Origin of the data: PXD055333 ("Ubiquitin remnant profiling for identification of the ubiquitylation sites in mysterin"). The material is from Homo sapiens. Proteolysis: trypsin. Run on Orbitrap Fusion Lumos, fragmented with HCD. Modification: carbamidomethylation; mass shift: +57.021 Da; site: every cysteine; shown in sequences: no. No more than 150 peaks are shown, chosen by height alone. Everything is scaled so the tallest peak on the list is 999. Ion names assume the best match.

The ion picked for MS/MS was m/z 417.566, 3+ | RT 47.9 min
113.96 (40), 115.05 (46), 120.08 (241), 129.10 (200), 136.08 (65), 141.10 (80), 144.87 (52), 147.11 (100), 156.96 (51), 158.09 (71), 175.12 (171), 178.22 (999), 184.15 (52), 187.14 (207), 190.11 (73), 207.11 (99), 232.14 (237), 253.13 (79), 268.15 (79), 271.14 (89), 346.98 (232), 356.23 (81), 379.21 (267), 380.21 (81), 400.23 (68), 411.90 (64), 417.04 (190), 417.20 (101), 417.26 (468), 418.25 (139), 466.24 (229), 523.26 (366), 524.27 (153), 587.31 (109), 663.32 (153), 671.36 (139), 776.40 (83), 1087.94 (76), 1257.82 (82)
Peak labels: 523.26 -> y_5; 379.21 -> y_3; 120.08 -> immonium F; 232.14 -> y_2; 466.24 -> y_4; 175.12 -> y_1; 663.32 -> y_7-H2O; 524.27 -> y_5 iso1; 356.23 -> b_2; 253.13 -> y_5-H2O 2+; 190.11 -> y_3 2+; 158.09 -> y_1-NH3; 411.90 -> p-NH3 3+
Ranking: {"IK(gg)TLGTGSFGR": "99%"}
Explained intensity: 36%
Bonds covered: 6 of 10
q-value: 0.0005
Protein's organism: Homo sapiens
Observed mass: 1249.676 Da